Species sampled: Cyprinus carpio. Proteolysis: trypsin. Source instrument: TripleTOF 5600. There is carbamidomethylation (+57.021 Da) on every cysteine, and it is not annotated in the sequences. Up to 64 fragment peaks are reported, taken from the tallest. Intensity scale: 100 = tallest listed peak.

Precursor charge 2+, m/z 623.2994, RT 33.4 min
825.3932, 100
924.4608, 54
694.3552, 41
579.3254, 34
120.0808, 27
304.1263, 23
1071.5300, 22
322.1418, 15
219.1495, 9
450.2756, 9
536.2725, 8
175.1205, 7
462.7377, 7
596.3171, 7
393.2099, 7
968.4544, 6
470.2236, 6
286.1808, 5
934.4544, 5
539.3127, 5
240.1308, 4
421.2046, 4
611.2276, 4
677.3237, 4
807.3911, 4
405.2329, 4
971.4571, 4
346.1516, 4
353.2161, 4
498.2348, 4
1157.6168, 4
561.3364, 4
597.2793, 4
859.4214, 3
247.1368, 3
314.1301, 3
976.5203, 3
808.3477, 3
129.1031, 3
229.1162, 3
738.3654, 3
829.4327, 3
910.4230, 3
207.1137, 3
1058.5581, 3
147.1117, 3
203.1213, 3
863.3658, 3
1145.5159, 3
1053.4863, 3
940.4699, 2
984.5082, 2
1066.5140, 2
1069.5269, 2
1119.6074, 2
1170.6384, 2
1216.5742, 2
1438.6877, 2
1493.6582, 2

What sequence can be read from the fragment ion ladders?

The precursor ion at m/z 623.2994 carries charge 2+, so its neutral mass is 1244.584 Da.

Starting from water plus a proton (19.018), the y series reads from the C-terminus:
y1 175.1205: +156.1027 = R
y3 450.2756: +275.1551 = a gap that may be F + K (this step gives no order)
y4 579.3254: +129.0498 = E
y5 694.3552: +115.0298 = D
y6 825.3932: +131.0380 = M
y7 924.4608: +99.0676 = V
y8 1071.5300: +147.0692 = F
From the last y ion to the whole peptide (MH+): 174.06 = perhaps S + S

b ladder, read from the N-terminal end, beginning with a proton (1.007):
b? 322.1418: +321.1345 = residues left unassigned
b? 421.2046: +99.0628 = V

Result: [174.06 Da]FVMDE[275.1551 Da]R, incomplete where a mass is shown.

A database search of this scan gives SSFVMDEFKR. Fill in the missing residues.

174.06 = SS (calculated 174.064)
275.1551 = FK (calculated 275.163)
The whole peptide comes to 1244.586 Da, against 1244.584 measured.

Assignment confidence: near certain, 99%
Identified fragments:
| m/z | ion |
|---|---|
| 120.0808 | Imm-F |
| 175.1205 | y1 |
| 304.1263 | b3-18 |
| 322.1418 | b3 |
| 421.2046 | b4 |
| 450.2756 | y3 |
| 462.7377 | y7(2+) |
| 536.2725 | y8(2+) |
| 579.3254 | y4 |
| 677.3237 | y5-17 |
| 694.3552 | y5 |
| 807.3911 | y6-18 |
| 825.3932 | y6 |
| 924.4608 | y7 |
| 1053.4863 | b9-18 |
| 1071.5300 | y8 |